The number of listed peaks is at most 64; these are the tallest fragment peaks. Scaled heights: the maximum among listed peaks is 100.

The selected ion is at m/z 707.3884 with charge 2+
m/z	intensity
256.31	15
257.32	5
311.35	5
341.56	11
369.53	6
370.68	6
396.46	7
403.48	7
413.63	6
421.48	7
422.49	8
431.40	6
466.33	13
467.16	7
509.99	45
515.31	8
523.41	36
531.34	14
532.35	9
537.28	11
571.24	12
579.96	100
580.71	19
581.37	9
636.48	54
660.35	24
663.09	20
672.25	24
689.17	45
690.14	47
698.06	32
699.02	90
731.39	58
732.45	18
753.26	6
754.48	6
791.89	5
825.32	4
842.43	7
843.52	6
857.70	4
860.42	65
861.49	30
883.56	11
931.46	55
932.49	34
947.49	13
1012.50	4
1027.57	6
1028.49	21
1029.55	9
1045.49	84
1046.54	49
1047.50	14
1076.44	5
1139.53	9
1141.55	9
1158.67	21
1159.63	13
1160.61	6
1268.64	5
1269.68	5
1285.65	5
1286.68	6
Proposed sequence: AAILNAEAEQQKK - 99%
Elemental formula: C60H104N18O21
Calculated mass: 1412.7623 Da
Mass error: -0.1 ppm
Intensity explained: 63%
Bond coverage: 9 of 12
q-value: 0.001
Precursor neutral mass: 1412.762 Da
Order taken from the database: none
Annotation: 579.96 y10(2+), 1045.49 y9, 860.42 y7, 731.39 y6, 931.46 y8, 636.48 y11(2+), 1046.54 y9 iso1, 523.41 y9(2+), 932.49 y8 iso1, 698.06 prec-H2O(2+), 861.49 y7 iso1, 660.35 y5, 1028.49 y9-NH3, 1158.67 y10, 663.09 y12-H2O(2+), 732.45 y6 iso1, 256.31 b3, 531.34 y4, 1159.63 y10 iso1, 466.33 b5-NH3 or y8(2+), 883.56 b9, 537.28 b6-NH3, 1029.55 y9-NH3 iso1, 1141.55 y10-NH3, 1139.53 b11, 842.43 y7-H2O, 1027.57 y9-H2O, 754.48 b8

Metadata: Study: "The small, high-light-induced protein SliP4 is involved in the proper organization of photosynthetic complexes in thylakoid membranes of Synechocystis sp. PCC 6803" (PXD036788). Organism: Synechocystis sp. PCC 6803. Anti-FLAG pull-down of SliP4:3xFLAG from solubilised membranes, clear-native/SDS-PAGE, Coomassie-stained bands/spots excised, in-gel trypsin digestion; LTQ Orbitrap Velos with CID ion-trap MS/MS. The enzyme used for digestion was trypsin. Run on LTQ Orbitrap Velos. Expect fragment mass errors of up to 0.5 m/z.